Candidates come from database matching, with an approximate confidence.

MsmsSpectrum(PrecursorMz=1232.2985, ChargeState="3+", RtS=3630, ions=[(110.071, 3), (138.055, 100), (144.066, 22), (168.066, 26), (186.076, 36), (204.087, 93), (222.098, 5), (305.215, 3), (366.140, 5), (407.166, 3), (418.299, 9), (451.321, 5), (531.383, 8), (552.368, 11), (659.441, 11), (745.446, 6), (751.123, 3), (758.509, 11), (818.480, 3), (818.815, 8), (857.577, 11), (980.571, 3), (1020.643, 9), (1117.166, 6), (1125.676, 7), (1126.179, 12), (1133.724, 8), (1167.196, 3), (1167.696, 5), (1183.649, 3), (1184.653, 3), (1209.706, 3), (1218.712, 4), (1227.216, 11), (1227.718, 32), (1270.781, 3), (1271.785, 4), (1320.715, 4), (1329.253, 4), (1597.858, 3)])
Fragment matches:
  138.06 HexNAc fragment
  204.09 HexNAc
  186.08 HexNAc-H2O
  168.07 HexNAc-2H2O
  144.07 HexNAc fragment
  1126.18 Y0²⁺+i
  552.37 y2
  857.58 b5
  1227.22 Y1²⁺
  758.51 b4
  659.44 b3
  418.30 b1
  1020.64 b6
  818.82 Y1³⁺+i
  531.38 b2
  1133.72 b7
  1125.68 Y0²⁺
  451.32 y1
  366.14 HexHexNAc
  1271.79 b8+i
  818.48 Y1³⁺
  110.07 Imm-H
  305.22 tag ion
  1270.78 b8
  980.57 y6
Interpretation: (+304.21)-LLQVVYLHSNNITK(+304.21) with an N-glycan of about 1445 Da, composition not settled, good

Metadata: Taxonomy: Homo sapiens. The sample: material: aortic valve leaflet; extract: guanidine HCl extract, glycopeptide enriched (HILIC-Z); multiplexed groups: control valve, noncalcified and calcified regions of diseased valve, pooled reference. Digested with trypsin. MS2 spectra: HCD, acquired on Orbitrap Ascend.